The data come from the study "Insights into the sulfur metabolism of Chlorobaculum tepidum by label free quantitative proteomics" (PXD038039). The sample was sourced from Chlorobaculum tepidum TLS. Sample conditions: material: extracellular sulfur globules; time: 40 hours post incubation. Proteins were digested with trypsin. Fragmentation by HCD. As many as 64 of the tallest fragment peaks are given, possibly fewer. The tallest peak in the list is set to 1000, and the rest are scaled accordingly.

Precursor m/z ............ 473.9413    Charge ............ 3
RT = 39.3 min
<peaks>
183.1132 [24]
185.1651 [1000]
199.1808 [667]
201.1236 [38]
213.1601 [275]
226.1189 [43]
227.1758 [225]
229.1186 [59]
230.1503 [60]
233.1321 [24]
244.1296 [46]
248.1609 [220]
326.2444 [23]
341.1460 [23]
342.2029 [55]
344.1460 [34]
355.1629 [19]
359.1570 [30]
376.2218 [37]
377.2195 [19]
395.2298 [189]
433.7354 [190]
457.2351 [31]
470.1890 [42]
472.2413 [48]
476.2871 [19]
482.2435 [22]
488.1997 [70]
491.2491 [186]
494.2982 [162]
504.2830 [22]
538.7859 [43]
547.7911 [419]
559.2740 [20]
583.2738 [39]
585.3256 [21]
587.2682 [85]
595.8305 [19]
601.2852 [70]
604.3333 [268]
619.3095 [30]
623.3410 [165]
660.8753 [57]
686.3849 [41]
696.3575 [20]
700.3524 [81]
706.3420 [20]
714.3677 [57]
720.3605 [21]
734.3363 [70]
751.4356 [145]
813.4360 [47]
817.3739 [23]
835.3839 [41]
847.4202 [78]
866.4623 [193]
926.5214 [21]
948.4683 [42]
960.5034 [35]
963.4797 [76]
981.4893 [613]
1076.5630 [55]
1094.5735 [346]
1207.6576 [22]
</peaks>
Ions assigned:
| m/z | ion |
|---|---|
| 185.1651 | a_2 |
| 199.1808 | internal II-CO |
| 201.1236 | internal LD-CO |
| 213.1601 | b_2 |
| 227.1758 | internal II |
| 229.1186 | internal LD |
| 230.1503 | y_2-H2O |
| 244.1296 | internal DK |
| 248.1609 | y_2 |
| 326.2444 | b_3 |
| 342.2029 | internal ILD |
| 344.1460 | internal LDD |
| 359.1570 | internal DDK |
| 376.2218 | y_6²⁺ |
| 377.2195 | y_3-H2O |
| 395.2298 | y_3 |
| 433.7354 | y_7²⁺ |
| 472.2413 | internal LDDK |
| 476.2871 | y_4-H2O |
| 482.2435 | y_8-H2O²⁺ |
| 488.1997 | internal DDKE |
| 491.2491 | y_8²⁺ |
| 494.2982 | y_4 |
| 504.2830 | internal KEVF |
| 538.7859 | y_9-H2O²⁺ |
| 547.7911 | y_9²⁺ |
| 604.3333 | y_10²⁺ |
| 623.3410 | y_5 |
| 660.8753 | y_11²⁺ |
| 751.4356 | y_6 |
| 866.4623 | y_7 |
| 926.5214 | b_8 |
| 963.4797 | y_8-H2O |
| 981.4893 | y_8 |
| 1076.5630 | y_9-H2O |
| 1094.5735 | y_9 |
| 1207.6576 | y_10 |
Matches:
1) VIILDDKEVFTK: 99%
Molecular formula: C66H110N14O20
Monoisotopic mass: 1418.8021 Da
Precursor error: -0.0 ppm
Intensity explained: 85%
Cleavages seen: 10 of 11
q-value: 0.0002
Order not shown by the fragments: T11-K12